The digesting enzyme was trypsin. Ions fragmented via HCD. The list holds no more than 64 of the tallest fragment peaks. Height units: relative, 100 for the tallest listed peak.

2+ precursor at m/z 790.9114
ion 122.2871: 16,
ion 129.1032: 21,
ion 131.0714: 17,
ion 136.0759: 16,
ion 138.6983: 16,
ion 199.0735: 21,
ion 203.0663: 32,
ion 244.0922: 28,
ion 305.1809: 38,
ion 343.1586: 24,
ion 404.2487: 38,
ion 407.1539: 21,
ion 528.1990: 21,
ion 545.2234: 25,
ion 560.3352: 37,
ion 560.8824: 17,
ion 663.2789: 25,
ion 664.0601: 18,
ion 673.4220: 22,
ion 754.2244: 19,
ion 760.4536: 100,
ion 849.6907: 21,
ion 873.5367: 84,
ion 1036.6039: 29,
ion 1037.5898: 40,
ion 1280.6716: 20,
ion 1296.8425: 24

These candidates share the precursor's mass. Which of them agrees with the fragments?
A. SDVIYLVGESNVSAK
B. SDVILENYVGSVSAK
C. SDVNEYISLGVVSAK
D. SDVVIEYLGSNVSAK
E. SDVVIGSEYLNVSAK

Choice C (SDVNEYISLGVVSAK). Matched b and y ion counts: 3 for A, 3 for B, 9 for C, 3 for D and 3 for E.

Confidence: near certain
Ion assignments: y8 at 760.4536, y9 at 873.5367, y4 at 404.2487, y3 at 305.1809, y6 at 560.3352, b2 at 203.0663, y10 at 1036.6039, internal NE at 244.0922, b5 at 545.2234, internal VNE at 343.1586, y7 at 673.4220, internal NEY at 407.1539, y1-18 at 129.1032, Imm-Y at 136.0759